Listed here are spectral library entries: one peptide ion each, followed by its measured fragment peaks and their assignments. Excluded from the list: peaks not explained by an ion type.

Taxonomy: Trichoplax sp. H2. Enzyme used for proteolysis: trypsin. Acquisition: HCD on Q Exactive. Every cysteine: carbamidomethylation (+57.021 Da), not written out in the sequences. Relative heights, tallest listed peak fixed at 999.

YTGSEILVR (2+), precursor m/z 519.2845
72.08 178 imm. V
74.06 100 imm. T
84.04 204 imm. E-H2O
86.10 868 imm. L/I
102.06 99 imm. E
136.08 999 imm. Y
175.12 183 y1
237.12 426 a2
265.12 176 b2
391.16 63 b4-H2O
500.35 107 y4
629.40 84 y5
716.43 66 y6
773.45 532 y7
874.50 181 y8
Assignment confidence: very strong

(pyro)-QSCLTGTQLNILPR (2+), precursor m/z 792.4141
175.12 387 y1
200.14 270 internal-LN-CO
215.14 76 internal-LT
228.13 290 internal-LN
255.15 72 y2-NH3
272.17 999 y2
341.09 464 b3-H2O
359.10 500 b3
385.26 759 y3
472.18 98 b4
498.34 74 y4
555.22 92 b5-H2O
573.23 303 b5
612.38 270 y5
725.46 77 y6
841.35 72 b8-H2O
853.53 85 y7
954.57 90 y8
1011.59 414 y9
1112.64 139 y10
Assignment confidence: very strong